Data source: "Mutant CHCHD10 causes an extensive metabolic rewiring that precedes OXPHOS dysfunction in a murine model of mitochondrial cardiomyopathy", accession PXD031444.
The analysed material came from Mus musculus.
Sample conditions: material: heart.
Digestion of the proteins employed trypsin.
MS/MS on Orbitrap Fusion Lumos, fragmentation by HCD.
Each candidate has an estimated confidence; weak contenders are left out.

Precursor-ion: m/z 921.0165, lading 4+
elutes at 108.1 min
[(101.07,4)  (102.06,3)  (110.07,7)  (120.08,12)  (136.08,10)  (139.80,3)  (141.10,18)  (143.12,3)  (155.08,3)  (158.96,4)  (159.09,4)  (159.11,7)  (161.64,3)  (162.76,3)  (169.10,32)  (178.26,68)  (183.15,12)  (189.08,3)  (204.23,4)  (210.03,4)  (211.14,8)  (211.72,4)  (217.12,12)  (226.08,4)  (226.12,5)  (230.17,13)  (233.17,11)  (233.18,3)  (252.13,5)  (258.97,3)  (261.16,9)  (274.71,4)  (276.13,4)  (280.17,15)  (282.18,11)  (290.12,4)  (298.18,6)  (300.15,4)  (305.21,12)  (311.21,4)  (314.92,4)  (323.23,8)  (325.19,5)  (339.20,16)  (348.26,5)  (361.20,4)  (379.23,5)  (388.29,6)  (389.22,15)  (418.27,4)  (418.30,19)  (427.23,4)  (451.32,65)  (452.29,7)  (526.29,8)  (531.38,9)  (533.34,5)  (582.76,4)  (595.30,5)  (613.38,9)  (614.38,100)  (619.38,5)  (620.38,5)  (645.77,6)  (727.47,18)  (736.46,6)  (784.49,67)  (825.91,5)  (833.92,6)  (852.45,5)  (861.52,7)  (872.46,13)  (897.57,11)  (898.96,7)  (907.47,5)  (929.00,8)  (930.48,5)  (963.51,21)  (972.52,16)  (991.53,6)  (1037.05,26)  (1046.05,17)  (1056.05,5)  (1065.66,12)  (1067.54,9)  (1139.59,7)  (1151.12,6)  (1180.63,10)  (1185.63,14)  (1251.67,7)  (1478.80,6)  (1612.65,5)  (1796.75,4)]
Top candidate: IFQWQNIHLAGGLHQLSFPLSVEPALGIYK[TMTpro]
Chance of being right: 99%
Modifications: a TMTpro tag on K30 | Formula: C169[13C]7H267N41[15N]2O43 | Error: +4.5 ppm | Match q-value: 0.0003 | Observed mass: 3680.037 Da | Residues the ladder does not order: I1-F2, W4-I7, G11-L13, H14-Q15, P19-L20, S21-E23, P24-A25
Identified fragments: 451.32 (y1); 614.38 (y2); 727.47 (y3); 784.49 (y4); 897.57 (y5); 1065.66 (y7); 533.34 (y7^2); 261.16 (b2); 389.22 (b3); 930.48 (b7); 1067.54 (b8); 1180.63 (b9); 1251.67 (b10); 1478.80 (b13); 872.46 (b15^2); 929.00 (b16^2); 972.52 (b17^2); 1046.05 (b18^2); 1151.12 (b20^2); 963.51 (b17-18^2); 1037.05 (b18-18^2); 1185.63 (b21-18^2); 233.17 (a2); 141.10 (int. PA-28); 169.10 (int. PA); 183.15 (int. PL-28); 211.14 (int. PL); 276.13 (int. FQ); 280.17 (int. PLS-18); 282.18 (int. PAL); 298.18 (int. PLS); 339.20 (int. PALG); 452.29 (int. PALGI); 526.29 (int. PLSVE); 101.07 (Q immonium); 102.06 (E immonium); 110.07 (H immonium); 120.08 (F immonium); 136.08 (Y immonium); 159.09 (W immonium); 305.21 (whole tag)